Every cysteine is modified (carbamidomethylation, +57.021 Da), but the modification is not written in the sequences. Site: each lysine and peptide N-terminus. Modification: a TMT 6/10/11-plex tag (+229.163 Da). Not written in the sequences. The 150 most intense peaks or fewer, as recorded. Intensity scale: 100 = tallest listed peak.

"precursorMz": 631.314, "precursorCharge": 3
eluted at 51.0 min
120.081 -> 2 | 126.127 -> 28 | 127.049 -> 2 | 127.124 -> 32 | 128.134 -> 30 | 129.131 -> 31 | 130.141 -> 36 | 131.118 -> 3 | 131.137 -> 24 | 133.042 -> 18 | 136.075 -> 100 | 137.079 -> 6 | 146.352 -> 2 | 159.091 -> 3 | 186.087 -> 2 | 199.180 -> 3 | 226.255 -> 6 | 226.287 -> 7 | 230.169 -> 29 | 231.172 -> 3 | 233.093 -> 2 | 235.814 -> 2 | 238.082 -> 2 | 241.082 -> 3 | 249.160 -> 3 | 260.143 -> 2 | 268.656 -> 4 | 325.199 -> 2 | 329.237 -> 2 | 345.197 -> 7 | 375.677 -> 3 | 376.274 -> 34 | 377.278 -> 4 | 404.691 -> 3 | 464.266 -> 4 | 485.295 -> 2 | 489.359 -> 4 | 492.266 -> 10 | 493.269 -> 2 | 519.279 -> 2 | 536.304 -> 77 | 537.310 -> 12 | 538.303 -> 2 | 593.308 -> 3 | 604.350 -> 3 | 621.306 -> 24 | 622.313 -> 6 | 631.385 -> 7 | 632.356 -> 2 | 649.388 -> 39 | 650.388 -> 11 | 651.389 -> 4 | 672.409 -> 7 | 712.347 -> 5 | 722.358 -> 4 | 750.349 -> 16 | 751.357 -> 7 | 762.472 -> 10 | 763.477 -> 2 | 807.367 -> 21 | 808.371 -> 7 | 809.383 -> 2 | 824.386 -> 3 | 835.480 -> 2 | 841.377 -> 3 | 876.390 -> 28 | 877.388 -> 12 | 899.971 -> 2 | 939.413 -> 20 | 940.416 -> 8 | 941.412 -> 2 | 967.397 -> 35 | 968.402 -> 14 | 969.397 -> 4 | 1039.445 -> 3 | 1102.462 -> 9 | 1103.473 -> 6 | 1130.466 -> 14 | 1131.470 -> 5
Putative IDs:
- DFEEGCYLLCK | 0.99
Calculated mass: 1890.9262 Da
Share of listed intensity explained: 81%
Bond coverage: 10 of 10
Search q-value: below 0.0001
Protein: Dihydroxyacetone phosphate acyltransferase (GNPAT, O15228)
Taxon: Homo sapiens
Order taken from the database: none
Assignments:
120.081 imm. F
126.127 reporter ion
127.124 reporter ion
128.134 reporter ion
129.131 reporter ion
130.141 reporter ion
131.137 reporter ion
133.042 imm. C(cam)
136.075 imm. Y
137.079 imm. Y 13C
230.169 cleaved tag
231.172 cleaved tag 13C
260.143 y2-NH3++
268.656 y2++
325.199 y3++
345.197 b1+
376.274 y1+
377.278 y1+ 13C
464.266 a2+
492.266 b2+
493.269 b2+ 13C
519.279 y2-NH3+
536.304 y2+
537.310 y2+ 13C
593.308 a3+
621.306 b3+
622.313 b3+ 13C
649.388 y3+
650.388 y3+ 13C
651.389 y3+ 13C2
722.358 a4+
750.349 b4+
751.357 b4+ 13C
762.472 y4+
763.477 y4+ 13C
807.367 b5+
808.371 b5+ 13C
967.397 b6+
968.402 b6+ 13C
1102.462 a7+
1103.473 a7+ 13C
1130.466 b7+
1131.470 b7+ 13C

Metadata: The sample was prepared from Homo sapiens. Experimental condition: strain: SaOS-2; material: osteosarcoma cells; tmt mix: MST4 overexpression and empty vector control, three replicates each. The protease here was trypsin. Mass spectrometer Orbitrap Fusion, fragmentation HCD.